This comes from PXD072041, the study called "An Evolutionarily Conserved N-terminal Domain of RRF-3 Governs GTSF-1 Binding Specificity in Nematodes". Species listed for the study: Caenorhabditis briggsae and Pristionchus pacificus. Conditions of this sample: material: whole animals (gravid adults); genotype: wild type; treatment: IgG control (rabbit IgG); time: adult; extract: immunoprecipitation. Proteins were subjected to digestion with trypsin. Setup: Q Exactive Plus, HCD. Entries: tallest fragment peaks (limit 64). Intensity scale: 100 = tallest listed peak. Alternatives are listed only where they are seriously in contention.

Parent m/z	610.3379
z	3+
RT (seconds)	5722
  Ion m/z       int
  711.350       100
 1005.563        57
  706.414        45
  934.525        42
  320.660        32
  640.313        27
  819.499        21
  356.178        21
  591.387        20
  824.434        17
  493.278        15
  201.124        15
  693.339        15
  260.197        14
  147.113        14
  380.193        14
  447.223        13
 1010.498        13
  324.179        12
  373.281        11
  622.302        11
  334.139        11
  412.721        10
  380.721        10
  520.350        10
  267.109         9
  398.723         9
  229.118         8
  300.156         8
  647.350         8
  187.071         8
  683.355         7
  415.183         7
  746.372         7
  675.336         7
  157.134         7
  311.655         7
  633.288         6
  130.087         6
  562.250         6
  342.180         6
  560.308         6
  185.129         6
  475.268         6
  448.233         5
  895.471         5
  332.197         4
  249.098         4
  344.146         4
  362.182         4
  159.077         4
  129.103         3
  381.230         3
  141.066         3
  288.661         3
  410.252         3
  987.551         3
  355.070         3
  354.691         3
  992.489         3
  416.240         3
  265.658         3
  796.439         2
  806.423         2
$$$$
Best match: EHLLM(ox)ALADLDAFLIK (prob. 99%)
Chemical formula: C84H137N19O24S
Calculated mass: 1827.9805 Da
Error: +6.2 ppm
Explained intensity: 88%
Bond coverage: 14 of 15
Protein's organism: Pristionchus pacificus
Observed mass: 1827.992 Da
Stretches of unproven order: E1-H2
Fragment ions: y1-H2O (129.103); y1-NH3 (130.087); y1 (147.113); internal-AL-CO (157.134); internal-AD-CO (159.077); internal-AL (185.129); internal-AD (187.071); internal-DL-CO (201.124); internal-DL (229.118); b2-H2O (249.098); y2 (260.197); b2 (267.109); internal-LAD (300.156); b5-H2O++ (311.655); b5++ (320.660); internal-AFL (332.197); internal-DAF (334.139); internal-DLD (344.146); b6++ (356.178); b3-H2O (362.182); y3 (373.281); b3 (380.193); y7++ (410.252); b7++ (412.721); internal-ADLD (415.183); internal-LDAF (447.223); b4-H2O (475.268); b4 (493.278); y4 (520.350); y5 (591.387); b5-H2O (622.302); b5 (640.313); b6-CH4SO (647.350); a6 (683.355); b6-H2O (693.339); y6 (706.414); b6 (711.350); a7 (796.439); b7-H2O (806.423); y7 (819.499); b7 (824.434); b8 (895.471); y8 (934.525); y9-H2O (987.551); b9-H2O (992.489); y9 (1005.563); b9 (1010.498)